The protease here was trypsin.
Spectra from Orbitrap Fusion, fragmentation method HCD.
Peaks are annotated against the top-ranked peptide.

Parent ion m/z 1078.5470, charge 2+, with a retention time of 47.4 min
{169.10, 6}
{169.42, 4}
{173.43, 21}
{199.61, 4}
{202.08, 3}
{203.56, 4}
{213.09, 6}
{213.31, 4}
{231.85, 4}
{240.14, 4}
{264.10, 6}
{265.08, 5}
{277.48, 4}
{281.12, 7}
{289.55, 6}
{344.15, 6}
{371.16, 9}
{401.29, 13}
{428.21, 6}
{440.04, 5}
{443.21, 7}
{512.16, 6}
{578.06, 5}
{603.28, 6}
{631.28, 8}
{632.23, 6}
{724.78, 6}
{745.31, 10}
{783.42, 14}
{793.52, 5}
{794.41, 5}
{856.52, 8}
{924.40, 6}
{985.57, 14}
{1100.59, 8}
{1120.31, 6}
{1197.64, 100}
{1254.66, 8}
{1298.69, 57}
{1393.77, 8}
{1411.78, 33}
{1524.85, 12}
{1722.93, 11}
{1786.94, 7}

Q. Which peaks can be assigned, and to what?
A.
| m/z | ion |
|---|---|
| 213.09 | PD internal |
| 281.12 | b3-H2O+ |
| 371.16 | PSAD internal |
| 401.29 | y3+ |
| 631.28 | PSADM(ox)L internal |
| 632.23 | b6+ |
| 745.31 | b7+ |
| 856.52 | y7+ |
| 985.57 | y8+ |
| 1100.59 | y9+ |
| 1197.64 | y10+ |
| 1298.69 | y11+ |
| 1393.77 | y12-H2O+ |
| 1411.78 | y12+ |
| 1524.85 | y13+ |
| 1722.93 | y15-CH4SO+ |
| 1786.94 | y15+ |

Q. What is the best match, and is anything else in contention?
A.
* NPSADM(ox)LLTPDELNLDLIR [almost certain]

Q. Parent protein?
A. fructokinase (Q42645, Beta vulgaris), residues 118 to 136.

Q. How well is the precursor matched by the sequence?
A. The calculated m/z comes out at 1078.5488, for an error of -1.7 ppm.

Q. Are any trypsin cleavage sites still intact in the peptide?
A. Zero.

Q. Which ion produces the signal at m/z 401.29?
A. The m/z 401.29 peak is y3+, meaning the last 3 residues (LIR), charge 1+.